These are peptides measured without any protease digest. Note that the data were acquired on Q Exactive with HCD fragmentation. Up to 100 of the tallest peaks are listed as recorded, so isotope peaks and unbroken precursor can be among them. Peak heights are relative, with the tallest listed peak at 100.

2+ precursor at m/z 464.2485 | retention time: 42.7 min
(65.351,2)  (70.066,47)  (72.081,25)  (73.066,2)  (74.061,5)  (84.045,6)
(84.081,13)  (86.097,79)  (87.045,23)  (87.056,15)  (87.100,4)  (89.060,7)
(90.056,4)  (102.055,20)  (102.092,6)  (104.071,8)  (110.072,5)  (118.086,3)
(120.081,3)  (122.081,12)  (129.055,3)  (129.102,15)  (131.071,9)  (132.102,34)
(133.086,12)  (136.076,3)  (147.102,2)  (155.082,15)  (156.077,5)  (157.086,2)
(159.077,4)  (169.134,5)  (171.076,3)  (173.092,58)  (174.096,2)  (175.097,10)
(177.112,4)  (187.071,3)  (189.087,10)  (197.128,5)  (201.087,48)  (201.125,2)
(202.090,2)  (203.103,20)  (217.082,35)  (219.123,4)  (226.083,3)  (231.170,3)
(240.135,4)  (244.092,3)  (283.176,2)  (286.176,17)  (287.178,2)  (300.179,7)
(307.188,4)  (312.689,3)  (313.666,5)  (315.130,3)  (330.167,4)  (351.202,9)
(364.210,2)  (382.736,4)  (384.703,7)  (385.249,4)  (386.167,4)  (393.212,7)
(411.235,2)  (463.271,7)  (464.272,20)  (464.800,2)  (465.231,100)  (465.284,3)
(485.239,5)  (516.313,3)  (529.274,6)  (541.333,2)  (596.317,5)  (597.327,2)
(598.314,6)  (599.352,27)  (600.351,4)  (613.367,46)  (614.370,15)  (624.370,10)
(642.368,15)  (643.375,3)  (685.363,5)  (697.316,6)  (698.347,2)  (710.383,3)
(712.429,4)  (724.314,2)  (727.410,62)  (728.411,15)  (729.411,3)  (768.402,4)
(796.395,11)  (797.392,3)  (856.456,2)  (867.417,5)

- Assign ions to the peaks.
  imm. P at 70.066; imm. V at 72.081; imm. E-H2O at 84.045; imm. L/I at 86.097; imm. N at 87.056; imm. L/I M+1 at 87.100; imm. E at 102.055; y1 at 132.102; a2 at 173.092; a2 M+1 at 174.096; b2 at 201.087; b2 M+1 at 202.090; int(EN-H2O) at 226.083; y2 at 231.170; int(EN) at 244.092; y5++ at 307.188; b3 at 315.130; y6++ at 364.210; y4 at 516.313; y5 at 613.367; y5 M+1 at 614.370; y6-NH3 at 710.383; y6 at 727.410; y6 M+1 at 728.411; y6 M+2 at 729.411; a7 at 768.402; b7 at 796.395; b7 M+1 at 797.392; y7 at 856.456

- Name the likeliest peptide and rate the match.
  AENPREVL
Probability: 99%

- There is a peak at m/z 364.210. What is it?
  m/z 364.210 corresponds to y6++, i.e. the last 6 residues (NPREVL), charge 2+.

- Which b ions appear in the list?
  b2, b3 and b7.